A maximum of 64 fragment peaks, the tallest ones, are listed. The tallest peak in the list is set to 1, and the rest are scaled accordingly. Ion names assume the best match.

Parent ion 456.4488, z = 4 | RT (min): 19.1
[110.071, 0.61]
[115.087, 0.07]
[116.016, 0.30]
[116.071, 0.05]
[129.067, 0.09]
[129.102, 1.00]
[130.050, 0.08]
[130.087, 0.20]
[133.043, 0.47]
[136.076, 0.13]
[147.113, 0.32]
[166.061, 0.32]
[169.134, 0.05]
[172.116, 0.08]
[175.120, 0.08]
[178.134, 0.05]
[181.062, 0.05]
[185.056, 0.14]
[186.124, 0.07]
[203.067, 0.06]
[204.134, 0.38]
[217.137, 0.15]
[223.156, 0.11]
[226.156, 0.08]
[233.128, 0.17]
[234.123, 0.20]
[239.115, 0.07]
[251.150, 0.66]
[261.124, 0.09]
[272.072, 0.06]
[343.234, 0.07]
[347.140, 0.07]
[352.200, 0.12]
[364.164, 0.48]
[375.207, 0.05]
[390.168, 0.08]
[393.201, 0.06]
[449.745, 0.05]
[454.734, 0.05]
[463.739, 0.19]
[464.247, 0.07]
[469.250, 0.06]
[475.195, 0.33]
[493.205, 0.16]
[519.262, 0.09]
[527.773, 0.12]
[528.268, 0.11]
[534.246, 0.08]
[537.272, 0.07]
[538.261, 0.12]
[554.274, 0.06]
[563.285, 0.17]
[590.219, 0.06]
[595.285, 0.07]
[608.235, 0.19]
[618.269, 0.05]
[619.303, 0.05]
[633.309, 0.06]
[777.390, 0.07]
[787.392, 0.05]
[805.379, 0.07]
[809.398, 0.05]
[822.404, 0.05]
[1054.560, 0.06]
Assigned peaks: 147.113 = y1 +K, 204.134 = y2 +G, 364.164 = y3 +C[Carbamidomethyl], 493.205 = y4 +E, 608.235 = y5 +D, 251.150 = b2 +IH, 352.200 = b3 +T, 538.261 = b5 +GE, 463.739 = b8^2 +KPY, 528.268 = b9^2 +E, 129.102 = y1-H2O, 130.087 = y1-NH3, 186.124 = y2-H2O, 347.140 = y3-NH3, 475.195 = y4-H2O, 590.219 = y5-H2O, 454.734 = b8-H2O^2, 519.262 = b9-H2O^2, 223.156 = a2, 226.156 = internal KP, 233.128 = internal PY-CO, 239.115 = internal HT, 261.124 = internal PY, 390.168 = internal PYE, 110.071 = imm. H, 133.043 = imm. C(cam), 136.076 = imm. Y
ID: IHTGEKPYEC[Carbamidomethyl]DEC[Carbamidomethyl]GK [75%]; IHTGEKPYEC[Carbamidomethyl]EDC[Carbamidomethyl]GK [25%]

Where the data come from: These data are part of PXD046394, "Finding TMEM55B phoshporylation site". Derived from Homo sapiens. Sample details: strain: U2OS; material: cells; genotype: TMEM55B wild type-GFP expression (adenovirus); extract: GFP pull-down, gel band, chymotrypsin digest. Instrument: Orbitrap Fusion Lumos (fragmentation by HCD).